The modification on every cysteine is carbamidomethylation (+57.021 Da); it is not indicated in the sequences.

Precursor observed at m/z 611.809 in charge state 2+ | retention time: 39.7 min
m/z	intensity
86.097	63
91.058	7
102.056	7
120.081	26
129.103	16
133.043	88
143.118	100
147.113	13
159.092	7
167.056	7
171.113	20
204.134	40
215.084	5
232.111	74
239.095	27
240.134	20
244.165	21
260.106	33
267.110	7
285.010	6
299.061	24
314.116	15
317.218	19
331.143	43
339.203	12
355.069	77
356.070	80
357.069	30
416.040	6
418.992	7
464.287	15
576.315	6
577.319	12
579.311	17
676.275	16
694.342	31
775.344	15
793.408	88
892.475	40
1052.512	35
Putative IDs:
1. GICVVDDFLGK, firm, 99%
Modified residues: only the fixed ones
Molecular formula: C54H87N13O17S
Theoretical neutral mass: 1221.6064 Da
Intensity explained: 65%
Bond coverage: 9 of 10
Protein's organism: Homo sapiens
Observed mass: 1221.603 Da
Peaks accounted for: 143.118 a2+; 793.408 y7+; 133.043 imm(C(cam)); 232.111 int. CV-CO; 86.097 imm(L/I); 331.143 b3+; 204.134 y2+; 892.475 y8+; 1052.512 y9+; 260.106 int. CV; 694.342 y6+; 120.081 imm(F); 171.113 b2+; 317.218 y3+; 579.311 y5+; 129.103 y1-H2O+; 464.287 y4+; 147.113 y1+

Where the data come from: Sample organism: Homo sapiens. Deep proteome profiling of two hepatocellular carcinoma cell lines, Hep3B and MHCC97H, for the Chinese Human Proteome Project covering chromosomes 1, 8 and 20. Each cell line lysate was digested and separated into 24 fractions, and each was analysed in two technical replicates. The method of fragmentation was HCD.